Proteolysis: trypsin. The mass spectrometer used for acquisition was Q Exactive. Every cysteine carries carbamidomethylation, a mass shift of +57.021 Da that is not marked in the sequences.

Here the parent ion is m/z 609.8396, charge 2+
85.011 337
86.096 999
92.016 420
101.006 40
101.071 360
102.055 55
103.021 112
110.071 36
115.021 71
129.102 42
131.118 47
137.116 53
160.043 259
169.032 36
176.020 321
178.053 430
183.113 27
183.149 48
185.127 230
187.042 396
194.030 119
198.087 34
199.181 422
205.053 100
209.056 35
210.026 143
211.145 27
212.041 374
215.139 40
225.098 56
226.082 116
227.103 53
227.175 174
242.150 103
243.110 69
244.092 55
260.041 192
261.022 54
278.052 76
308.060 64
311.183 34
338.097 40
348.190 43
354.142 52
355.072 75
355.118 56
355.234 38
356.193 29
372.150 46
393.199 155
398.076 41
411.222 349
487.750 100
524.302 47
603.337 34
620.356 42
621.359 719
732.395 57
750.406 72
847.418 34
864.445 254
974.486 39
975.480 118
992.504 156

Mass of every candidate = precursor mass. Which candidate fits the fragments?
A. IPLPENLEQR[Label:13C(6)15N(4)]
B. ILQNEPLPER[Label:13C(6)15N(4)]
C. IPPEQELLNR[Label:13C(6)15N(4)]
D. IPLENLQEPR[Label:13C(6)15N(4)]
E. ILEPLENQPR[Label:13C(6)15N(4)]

ILQNEPLPER[Label:13C(6)15N(4)], listed as B. Compare the matched b and y ions: 2 for A, 10 for B, 2 for C, 3 for D and 3 for E.

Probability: 0.99
Assignments: immonium L/I (86.096), immonium Q (101.071), immonium E (102.055), int PL-CO (183.149), y1 (185.127), a2 (199.181), int PL (211.145), int NE-H2O (226.082), int EP (227.103), b2 (227.175), int LQ (242.150), int QN (243.110), int NE (244.092), y5++ (311.183), int QNE-H2O (354.142), b3 (355.234), int LQN (356.193), int QNE (372.150), y3 (411.222), y8-H2O++ (487.750), y4 (524.302), y5 (621.359), y6-H2O (732.395), y6 (750.406), y7-NH3 (847.418), y7 (864.445), y8-H2O (974.486), y8-NH3 (975.480), y8 (992.504)